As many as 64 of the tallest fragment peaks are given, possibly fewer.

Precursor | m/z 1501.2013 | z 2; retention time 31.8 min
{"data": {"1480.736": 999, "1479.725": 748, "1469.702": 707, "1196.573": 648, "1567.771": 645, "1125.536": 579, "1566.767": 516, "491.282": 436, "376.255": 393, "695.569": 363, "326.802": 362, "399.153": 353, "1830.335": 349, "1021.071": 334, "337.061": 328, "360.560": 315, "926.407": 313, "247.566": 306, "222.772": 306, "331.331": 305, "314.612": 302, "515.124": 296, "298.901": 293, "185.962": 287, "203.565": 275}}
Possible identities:
1. VGM[Oxidation]NLESSASEGVSASPSVAYQDIDDTKK 60%
2. something else 40%
Peak assignments: y13 isotope = 1480.736, y13 = 1479.725, y10 = 1196.573, y14 isotope = 1567.771, y9 = 1125.536, y14 = 1566.767, y4 = 491.282, y3 = 376.255

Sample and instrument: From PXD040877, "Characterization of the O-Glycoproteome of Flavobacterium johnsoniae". Sample from Flavobacterium johnsoniae UW101. The sample: strain: UW101; extract: SDS-PAGE gel bands, trypsin digest. Peptides were generated by digestion with trypsin. Measured on Orbitrap Fusion Lumos.